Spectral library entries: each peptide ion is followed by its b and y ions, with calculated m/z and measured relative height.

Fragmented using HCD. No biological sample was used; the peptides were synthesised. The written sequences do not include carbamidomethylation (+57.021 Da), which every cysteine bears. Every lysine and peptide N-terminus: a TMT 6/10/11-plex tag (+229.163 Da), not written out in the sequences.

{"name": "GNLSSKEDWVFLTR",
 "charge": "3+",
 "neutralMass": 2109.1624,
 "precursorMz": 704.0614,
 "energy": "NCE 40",
 "msms": [[645.3587, 100, "b8²⁺"], [821.4669, 57, "y6"], [175.1190, 41, "y1"], [738.3984, 31, "b9²⁺"], [787.9326, 23, "b10²⁺"], [401.2346, 19, "b2"], [514.3187, 12, "b3"], [536.3191, 11, "y4"], [601.3507, 10, "b4"], [968.5327, 10, "b13²⁺"], [861.4668, 9, "b11²⁺"], [936.4938, 9, "y7"], [287.1917, 8, "b1"], [276.1666, 7, "y2"], [389.2507, 6, "y3"], [587.8452, 6, "b7²⁺"], [635.3875, 6, "y5"], [523.3240, 5, "b6²⁺"], [688.3827, 5, "b5"], [798.9328, 5, "y11²⁺"], [1065.5364, 5, "y8"], [755.4168, 3, "y10²⁺"], [711.9008, 2, "y9²⁺"], [855.4749, 2, "y12²⁺"], [912.4963, 2, "y13²⁺"], [918.0088, 2, "b12²⁺"], [1289.7102, 2, "b8"], [1596.8583, 2, "y11"], [1509.8263, 1, "y10"]]}

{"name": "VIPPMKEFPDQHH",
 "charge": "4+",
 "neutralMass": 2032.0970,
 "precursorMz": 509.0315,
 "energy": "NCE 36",
 "msms": [[442.3227, 100, "b2"], [627.3882, 35, "b7²⁺"], [329.2386, 27, "b1"], [633.2739, 23, "y5"], [562.8669, 21, "b6²⁺"], [156.0768, 19, "y1"], [317.1406, 10, "y5²⁺"], [293.1357, 5, "y2"], [421.1942, 4, "y3"], [536.2212, 4, "y4"], [633.8251, 3, "y8²⁺"], [700.9224, 3, "b8²⁺"], [747.8717, 3, "y10²⁺"], [539.3754, 2, "b3"], [780.3423, 2, "y6"], [390.6748, 1, "y6²⁺"], [699.3453, 1, "y9²⁺"]]}

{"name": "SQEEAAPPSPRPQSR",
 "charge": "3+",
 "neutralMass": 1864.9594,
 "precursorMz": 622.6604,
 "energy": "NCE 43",
 "msms": [[703.3460, 100, "b4"], [774.3831, 84, "b5"], [845.4202, 58, "b6"], [574.3034, 47, "b3"], [511.2805, 46, "y9²⁺"], [487.2623, 39, "y4"], [775.3895, 31, "y14²⁺"], [175.1190, 30, "y1"], [445.2608, 26, "b2"], [846.4312, 25, "b14²⁺"], [317.2022, 22, "b1"], [582.3176, 19, "y11²⁺"], [1021.5538, 13, "y9"], [546.7991, 11, "y10²⁺"], [370.7117, 10, "y6²⁺"], [646.8389, 9, "y12²⁺"], [924.5010, 9, "y8"], [462.7541, 8, "y8²⁺"], [262.1510, 6, "y2"], [711.3602, 6, "y13²⁺"], [244.1348, 3, "y4²⁺"]]}

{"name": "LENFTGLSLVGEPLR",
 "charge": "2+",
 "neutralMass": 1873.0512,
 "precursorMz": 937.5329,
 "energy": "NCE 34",
 "msms": [[385.2558, 100, "y3"], [472.2969, 71, "b2"], [343.2543, 62, "b1"], [586.3398, 40, "b3"], [1402.7689, 40, "y13"], [1141.6576, 39, "y11"], [175.1190, 37, "y1"], [733.4082, 36, "b4"], [1489.8099, 33, "b12"], [1531.8115, 30, "y14"], [1040.6099, 28, "y10"], [834.4559, 27, "b5"], [571.3198, 26, "y5"], [1004.5614, 26, "b7"], [1091.5934, 25, "b8"], [870.5043, 23, "y8"], [891.4774, 23, "b6"], [1288.7260, 22, "y12"], [1303.7460, 22, "b10"], [1204.6775, 20, "b9"], [670.3882, 16, "y6"], [783.4723, 9, "y7"], [1360.7673, 9, "b11"], [983.5884, 7, "y9"], [514.2984, 5, "y4"]]}

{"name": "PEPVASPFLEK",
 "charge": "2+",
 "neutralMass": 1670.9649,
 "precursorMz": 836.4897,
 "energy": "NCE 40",
 "msms": [[456.2656, 100, "b2"], [376.2757, 66, "y1"], [862.5236, 39, "y5"], [652.3867, 28, "b4"], [505.3183, 27, "y2"], [723.4238, 23, "b5"], [810.4559, 18, "b6"], [553.3184, 17, "b3"], [618.4024, 17, "y3"], [949.5556, 14, "y6"], [1216.7139, 11, "y9"], [1020.5927, 9, "y7"], [765.4708, 5, "y4"], [1054.5770, 5, "b8"], [327.2230, 4, "b1"], [1167.6611, 2, "b9"], [1296.7037, 2, "b10"], [1119.6611, 1, "y8"]]}

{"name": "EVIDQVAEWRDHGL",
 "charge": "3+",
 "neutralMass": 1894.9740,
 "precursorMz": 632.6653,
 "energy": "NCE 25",
 "msms": [[814.4508, 100, "b5"], [983.4694, 73, "y8"], [686.3922, 55, "b4"], [492.2383, 45, "y8²⁺"], [571.3653, 45, "b3"], [912.4323, 45, "y7"], [605.8018, 36, "y10²⁺"], [783.3896, 36, "y6"], [392.1985, 27, "y6²⁺"], [785.9068, 27, "b11²⁺"], [854.4362, 27, "b12²⁺"], [189.1234, 18, "y2"], [326.1823, 18, "y3"], [458.2812, 18, "b2"], [541.7725, 9, "y9²⁺"], [1082.5377, 9, "y9"], [1113.5989, 9, "b8"]]}

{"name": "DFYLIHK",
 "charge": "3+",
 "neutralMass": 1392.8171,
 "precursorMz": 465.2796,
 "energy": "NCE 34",
 "msms": [[257.1710, 100, "y2²⁺"], [513.3347, 85, "y2"], [655.3289, 66, "b3"], [376.2757, 62, "y1"], [768.4130, 55, "b4"], [492.2656, 29, "b2"], [626.4187, 15, "y3"], [881.4970, 13, "b5"], [313.7130, 11, "y3²⁺"], [345.1971, 7, "b1"], [370.2550, 2, "y4²⁺"], [509.7816, 2, "b6²⁺"], [739.5027, 2, "y4"], [525.3209, 1, "y6²⁺"]]}

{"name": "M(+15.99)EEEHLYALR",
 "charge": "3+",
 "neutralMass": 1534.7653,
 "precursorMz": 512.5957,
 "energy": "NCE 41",
 "msms": [[522.3035, 100, "y4"], [635.3875, 71, "y5"], [175.1190, 57, "y1"], [764.3334, 24, "b4"], [359.2401, 23, "y3"], [386.7269, 15, "y6²⁺"], [772.4464, 10, "y6"], [451.1998, 9, "b5²⁺"], [635.2908, 9, "b3"], [288.2030, 8, "y2"], [506.2482, 8, "b2"], [377.2056, 6, "b1"], [901.4890, 3, "y7"], [1030.5316, 3, "y8"], [507.7418, 2, "b6²⁺"]]}

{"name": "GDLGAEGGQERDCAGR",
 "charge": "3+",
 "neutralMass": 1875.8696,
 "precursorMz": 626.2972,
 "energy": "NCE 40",
 "msms": [[572.3242, 100, "b4"], [402.2186, 82, "b2"], [463.2082, 82, "y4"], [643.3613, 78, "b5"], [738.3364, 73, "y14²⁺"], [553.2438, 60, "y10²⁺"], [175.1190, 48, "y1"], [578.2351, 39, "y5"], [772.4039, 35, "b6"], [707.8416, 29, "b12²⁺"], [515.3027, 27, "b3"], [851.8862, 24, "b15²⁺"], [367.6718, 20, "y6²⁺"], [681.7944, 19, "y13²⁺"], [829.4253, 16, "b7"], [886.4468, 16, "b8"], [232.1404, 15, "y2"], [303.1775, 14, "y3"], [787.8569, 11, "b13²⁺"], [1014.5054, 10, "b9"], [287.1917, 9, "b1"], [650.3282, 7, "b11²⁺"], [795.8499, 7, "y15²⁺"], [823.3755, 6, "b14²⁺"], [1143.5480, 6, "b10"], [653.2836, 5, "y12²⁺"], [524.7331, 4, "y9²⁺"], [617.7651, 4, "y11²⁺"], [432.1931, 3, "y7²⁺"], [734.3362, 3, "y6"], [496.2224, 2, "y8²⁺"], [1105.4803, 2, "y10"], [863.3788, 1, "y7"]]}

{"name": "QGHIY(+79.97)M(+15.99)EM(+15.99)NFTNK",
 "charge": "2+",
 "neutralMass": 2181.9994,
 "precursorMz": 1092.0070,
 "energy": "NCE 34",
 "msms": [[552.3091, 100, "b3"], [665.3932, 81, "b4"], [358.2288, 77, "b1"], [376.2757, 67, "y1"], [490.3187, 60, "y2"], [591.3663, 49, "y3"], [415.2502, 45, "b2"], [908.4229, 32, "b5"], [738.4348, 29, "y4"], [852.4777, 26, "y5"], [999.5131, 17, "y6"], [913.3962, 13, "y12²⁺"], [904.3727, 10, "b12²⁺"], [1184.5009, 8, "b7"], [1128.5557, 6, "y7"], [1518.6207, 6, "y9"]]}

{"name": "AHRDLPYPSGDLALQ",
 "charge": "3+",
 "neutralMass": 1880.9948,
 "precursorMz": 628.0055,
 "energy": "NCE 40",
 "msms": [[719.8674, 100, "b11²⁺"], [147.0764, 33, "y1"], [541.8008, 12, "b7²⁺"], [776.4095, 12, "b12²⁺"], [709.3943, 8, "b4"], [260.1605, 7, "y2"], [355.2008, 6, "b4²⁺"], [1082.5945, 6, "b7"], [460.2692, 5, "b6²⁺"], [811.9280, 5, "b13²⁺"], [1438.7277, 4, "b11"], [633.8433, 3, "b9²⁺"], [662.3540, 3, "b10²⁺"], [301.2073, 2, "b1"], [411.7428, 2, "b5²⁺"], [590.3273, 2, "b8²⁺"], [822.4783, 2, "b5"], [438.2662, 1, "b2"], [594.3674, 1, "b3"]]}

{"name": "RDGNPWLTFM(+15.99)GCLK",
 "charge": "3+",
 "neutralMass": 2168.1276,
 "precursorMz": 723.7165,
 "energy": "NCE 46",
 "msms": [[385.2113, 100, "b5²⁺"], [376.2757, 66, "y1"], [336.6850, 51, "b4²⁺"], [672.3627, 44, "b4"], [478.2510, 41, "b6²⁺"], [489.3598, 34, "y2"], [706.4119, 34, "y4"], [534.7930, 15, "b7²⁺"], [649.3904, 13, "y3"], [955.4948, 11, "b6"], [251.1528, 10, "b2²⁺"], [386.2713, 9, "b1"], [558.3197, 9, "b3"], [279.6635, 8, "b3²⁺"], [769.4154, 8, "b5"], [501.2982, 6, "b2"], [585.3169, 6, "b8²⁺"], [193.6393, 3, "b1²⁺"], [1068.5787, 3, "b7"], [1169.6265, 1, "b8"]]}

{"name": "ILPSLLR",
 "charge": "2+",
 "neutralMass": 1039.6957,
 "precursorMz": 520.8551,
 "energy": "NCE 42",
 "msms": [[175.1190, 100, "y1"], [456.3383, 68, "b2"], [343.2543, 63, "b1"], [640.4232, 46, "b4"], [585.3719, 32, "y5"], [698.4559, 25, "y6"], [753.5072, 24, "b5"], [288.2030, 7, "y2"], [401.2871, 4, "y3"], [488.3191, 3, "y4"], [553.3911, 3, "b3"], [293.1896, 1, "y5²⁺"]]}

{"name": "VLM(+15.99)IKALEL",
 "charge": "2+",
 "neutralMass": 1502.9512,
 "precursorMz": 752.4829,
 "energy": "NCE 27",
 "msms": [[686.9355, 100, "b8²⁺"], [622.4142, 54, "b7²⁺"], [329.2386, 29, "b1"], [565.8722, 16, "b6²⁺"], [442.3227, 15, "b2"], [530.3536, 14, "b5²⁺"], [1175.7271, 12, "y8"], [802.5236, 11, "y5"], [702.4421, 8, "b4"], [915.6076, 7, "y6"], [589.3581, 5, "b3"], [1062.6431, 5, "y7"]]}